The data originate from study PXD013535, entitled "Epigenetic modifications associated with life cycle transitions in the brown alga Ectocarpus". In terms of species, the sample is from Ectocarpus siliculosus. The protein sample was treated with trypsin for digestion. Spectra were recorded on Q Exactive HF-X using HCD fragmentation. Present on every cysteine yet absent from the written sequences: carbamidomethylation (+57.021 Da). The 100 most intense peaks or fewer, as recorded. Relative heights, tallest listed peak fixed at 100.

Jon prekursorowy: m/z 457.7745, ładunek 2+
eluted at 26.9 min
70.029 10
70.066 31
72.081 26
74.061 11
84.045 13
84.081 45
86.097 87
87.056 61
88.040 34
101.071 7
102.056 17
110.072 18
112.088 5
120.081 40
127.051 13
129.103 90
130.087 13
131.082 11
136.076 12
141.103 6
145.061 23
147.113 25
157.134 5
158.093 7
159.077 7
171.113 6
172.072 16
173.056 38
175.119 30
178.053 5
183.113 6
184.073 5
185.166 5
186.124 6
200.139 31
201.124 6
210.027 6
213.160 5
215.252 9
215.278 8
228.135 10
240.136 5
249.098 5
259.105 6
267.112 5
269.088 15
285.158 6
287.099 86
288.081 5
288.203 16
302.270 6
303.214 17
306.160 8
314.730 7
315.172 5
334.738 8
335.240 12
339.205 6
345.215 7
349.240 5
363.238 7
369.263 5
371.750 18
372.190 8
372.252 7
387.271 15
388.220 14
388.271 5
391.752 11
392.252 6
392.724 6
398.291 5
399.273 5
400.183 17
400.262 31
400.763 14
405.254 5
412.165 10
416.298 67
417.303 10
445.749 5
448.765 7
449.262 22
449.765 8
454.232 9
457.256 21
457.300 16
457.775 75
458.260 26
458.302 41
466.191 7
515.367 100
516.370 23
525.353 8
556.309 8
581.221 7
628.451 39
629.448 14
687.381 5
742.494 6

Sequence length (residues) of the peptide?
The peptide has 8 residues.

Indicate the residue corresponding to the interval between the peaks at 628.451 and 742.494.
Gap of 114.043 observed, consistent with residue mass 114.043 for asparagine (N).

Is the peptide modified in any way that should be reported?
Nope.

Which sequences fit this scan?
DGNLVLRK (prob. 99%)

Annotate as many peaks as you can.
147.11 y1 | 303.21 y2 | 416.30 y3 | 515.37 y4 | 628.45 y5 | 314.73 y5 2+ | 742.49 y6 | 371.75 y6 2+ | 400.26 y7 2+ | 173.06 b2 | 287.10 b3 | 400.18 b4 | 129.10 y1-H2O | 130.09 y1-NH3 | 398.29 y3-H2O | 399.27 y3-NH3 | 363.24 y6-NH3 2+ | 391.75 y7-NH3 2+ | 269.09 b3-H2O | 88.04 a1 | 145.06 a2 | 259.11 a3 | 372.19 a4 | 448.77 prec-H2O 2+ | 449.26 prec-NH3 2+ | 457.78 prec 2+ | 172.07 internal-GN | 185.17 internal-LV-CO | 200.14 internal-NL-CO | 213.16 internal-LV | 228.14 internal-NL | 285.16 internal-GNL | 369.26 internal-VLR | 72.08 immonium V | 84.08 immonium K-NH3 | 86.10 immonium L/I | 87.06 immonium N | 112.09 immonium R-NH3 | 372.25 y6 2+ iso1 | 392.25 y7-NH3 2+ iso1 | 400.76 y7 2+ iso1 | 417.30 y3 iso1 | 449.77 prec-NH3 2+ iso1 | 516.37 y4 iso1 | 629.45 y5 iso1

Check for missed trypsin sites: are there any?
The enzyme failed to cut after R7, giving a count of 1.

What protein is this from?
Uncharacterized protein (Esi_0100_0102, D8LCD5), residues 6 to 13.

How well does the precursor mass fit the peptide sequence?
Calculation gives m/z 457.7745, hence an error of -0.1 ppm.